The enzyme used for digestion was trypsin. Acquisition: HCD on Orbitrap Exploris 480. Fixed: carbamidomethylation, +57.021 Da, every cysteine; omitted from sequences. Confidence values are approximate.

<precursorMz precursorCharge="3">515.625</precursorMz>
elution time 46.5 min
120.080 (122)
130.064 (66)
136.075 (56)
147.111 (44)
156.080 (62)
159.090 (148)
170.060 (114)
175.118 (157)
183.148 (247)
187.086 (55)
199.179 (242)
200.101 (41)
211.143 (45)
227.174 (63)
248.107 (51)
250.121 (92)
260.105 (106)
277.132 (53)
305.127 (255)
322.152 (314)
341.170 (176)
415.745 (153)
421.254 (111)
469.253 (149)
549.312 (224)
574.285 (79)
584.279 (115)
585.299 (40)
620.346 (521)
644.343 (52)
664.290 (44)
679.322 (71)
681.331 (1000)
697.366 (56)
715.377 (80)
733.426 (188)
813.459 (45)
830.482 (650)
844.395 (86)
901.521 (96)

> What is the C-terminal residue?
Arginine, R.

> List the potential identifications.
LLGTMQAPIAQFVR
Estimated confidence: almost certain, 99%
Also possible: nothing close

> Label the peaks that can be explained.
y1	175.118
y3	421.254
y4	549.312
y5	620.346
y6	733.426
y7	830.482
y7++	415.745
y8	901.521
b2	227.174
b6	644.343
b7	715.377
y7-NH3	813.459
b7-H2O	697.366
a2	199.179
int PI-CO	183.148
int QA	200.101
int PI	211.143
int MQ	260.105
immonium F	120.080

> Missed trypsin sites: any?
None.

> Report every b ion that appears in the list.
b2, b6 and b7.